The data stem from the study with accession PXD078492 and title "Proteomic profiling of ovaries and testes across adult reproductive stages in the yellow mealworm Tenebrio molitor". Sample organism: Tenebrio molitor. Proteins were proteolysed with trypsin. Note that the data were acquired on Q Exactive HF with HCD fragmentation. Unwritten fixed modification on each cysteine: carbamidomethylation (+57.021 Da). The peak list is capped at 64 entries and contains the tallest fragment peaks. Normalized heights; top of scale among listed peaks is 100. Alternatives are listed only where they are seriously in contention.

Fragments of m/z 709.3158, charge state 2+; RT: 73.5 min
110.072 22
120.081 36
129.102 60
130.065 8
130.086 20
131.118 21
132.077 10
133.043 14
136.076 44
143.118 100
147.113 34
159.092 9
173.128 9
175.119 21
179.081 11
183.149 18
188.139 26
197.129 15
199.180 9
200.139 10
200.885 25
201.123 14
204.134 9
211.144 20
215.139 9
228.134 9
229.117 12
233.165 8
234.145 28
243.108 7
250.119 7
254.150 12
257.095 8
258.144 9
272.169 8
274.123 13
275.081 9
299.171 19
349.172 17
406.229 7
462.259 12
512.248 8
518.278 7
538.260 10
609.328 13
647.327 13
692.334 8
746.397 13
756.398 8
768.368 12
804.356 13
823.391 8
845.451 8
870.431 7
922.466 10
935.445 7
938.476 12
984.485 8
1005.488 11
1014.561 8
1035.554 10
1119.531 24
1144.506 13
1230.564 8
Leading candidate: ICCNNFFIDSK
Reliability: 0.99
Not ruled out: none in contention
Chemical formula: C61H92N16O19S2
Order not fixed by the main ion series: I1-C2
Fragment assignments:
Imm-F: 120.081
y1-H2O: 129.102
y1-NH3: 130.086
Imm-C(cam): 133.043
y1: 147.113
y2: 234.145
b2: 274.123
y3: 349.172
y4: 462.259
y5: 609.328
y6: 756.398
y7: 870.431
y8: 984.485
y9: 1144.506